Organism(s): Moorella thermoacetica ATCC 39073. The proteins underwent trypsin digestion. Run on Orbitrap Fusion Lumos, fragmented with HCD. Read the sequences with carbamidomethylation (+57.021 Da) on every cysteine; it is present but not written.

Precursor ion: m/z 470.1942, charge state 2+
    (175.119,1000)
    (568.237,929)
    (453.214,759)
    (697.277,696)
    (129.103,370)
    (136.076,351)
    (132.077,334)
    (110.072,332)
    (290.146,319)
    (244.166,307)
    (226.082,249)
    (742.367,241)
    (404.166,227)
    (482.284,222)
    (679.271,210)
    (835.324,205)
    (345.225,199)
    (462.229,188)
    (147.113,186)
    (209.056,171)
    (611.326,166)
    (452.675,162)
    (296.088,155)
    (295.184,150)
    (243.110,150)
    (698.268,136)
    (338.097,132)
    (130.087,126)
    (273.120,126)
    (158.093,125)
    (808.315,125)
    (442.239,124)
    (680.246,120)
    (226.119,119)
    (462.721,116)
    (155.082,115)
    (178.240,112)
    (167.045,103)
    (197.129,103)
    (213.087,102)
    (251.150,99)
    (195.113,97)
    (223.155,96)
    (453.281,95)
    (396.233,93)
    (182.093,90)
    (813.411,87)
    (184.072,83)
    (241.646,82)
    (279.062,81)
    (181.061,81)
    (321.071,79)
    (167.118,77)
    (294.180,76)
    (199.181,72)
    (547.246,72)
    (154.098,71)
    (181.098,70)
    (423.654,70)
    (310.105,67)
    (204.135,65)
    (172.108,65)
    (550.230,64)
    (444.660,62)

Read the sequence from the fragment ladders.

In neutral form, the 2+ precursor at m/z 470.1942 has a mass of 938.374 Da.

From the C-terminus, the y series, with water plus one proton (19.018) as its origin:
y1 175.119: +156.101 = R
y2 290.146: +115.027 = D
y3 453.214: +163.068 = Y
y4 568.237: +115.023 = D
y5 697.277: +129.040 = E
Taking the last y ion from MH+ leaves 242.10 = a gap (could be N + Q, in either order)

Sequence with mass gaps: [gap 242.10]EDYDR.

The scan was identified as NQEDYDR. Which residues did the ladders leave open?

- NQ: calculated 242.102, observed 242.10
Total: 938.373 Da calculated, 938.374 Da from the precursor.

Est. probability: 99%
Explained peaks: 175.119 [y1], 290.146 [y2], 453.214 [y3], 568.237 [y4], 697.277 [y5], 243.110 [b2], 158.093 [y1-NH3], 273.120 [y2-NH3], 550.230 [y4-H2O], 679.271 [y5-H2O], 680.246 [y5-NH3], 808.315 [y6-NH3], 404.166 [y6-H2O^2], 226.082 [b2-NH3], 136.076 [imm Y]